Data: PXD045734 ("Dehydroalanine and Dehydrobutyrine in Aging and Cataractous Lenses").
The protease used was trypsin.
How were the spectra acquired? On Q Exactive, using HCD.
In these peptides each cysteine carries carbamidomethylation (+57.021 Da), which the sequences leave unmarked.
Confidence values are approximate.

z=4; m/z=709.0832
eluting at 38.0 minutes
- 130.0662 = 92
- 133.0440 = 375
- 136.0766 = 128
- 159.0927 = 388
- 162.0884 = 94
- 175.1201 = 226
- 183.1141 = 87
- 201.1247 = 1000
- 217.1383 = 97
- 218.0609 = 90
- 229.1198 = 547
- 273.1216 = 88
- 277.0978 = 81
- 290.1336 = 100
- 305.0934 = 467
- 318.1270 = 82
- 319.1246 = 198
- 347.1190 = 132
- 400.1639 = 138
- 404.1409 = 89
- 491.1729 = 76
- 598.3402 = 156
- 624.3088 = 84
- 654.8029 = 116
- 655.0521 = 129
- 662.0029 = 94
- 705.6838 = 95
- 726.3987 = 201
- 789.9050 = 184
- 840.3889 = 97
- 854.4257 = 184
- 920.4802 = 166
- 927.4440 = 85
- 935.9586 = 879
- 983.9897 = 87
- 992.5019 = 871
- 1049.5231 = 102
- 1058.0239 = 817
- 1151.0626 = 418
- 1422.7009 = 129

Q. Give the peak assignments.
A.
mz,ion
175.1201,y1
598.3402,y4
726.3987,y5
920.4802,y7
1422.7009,y11
789.9050,y12^2
854.4257,y13^2
935.9586,y14^2
624.3088,y14^3
992.5019,y15^2
662.0029,y15^3
1058.0239,y16^2
705.6838,y16^3
1151.0626,y17^2
229.1198,b2
927.4440,y14-NH3^2
983.9897,y15-NH3^2
201.1247,a2
218.0609,internal GC
290.1336,internal WM-CO
305.0934,internal SGC
318.1270,internal WM
319.1246,internal CW-CO
347.1190,internal CW
404.1409,internal GCW
491.1729,internal SGCW
133.0440,C(cam) immonium
136.0766,Y immonium
159.0927,W immonium

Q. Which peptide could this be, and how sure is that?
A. VESGCWMIYERPNYQGHQYFLR, probability 99%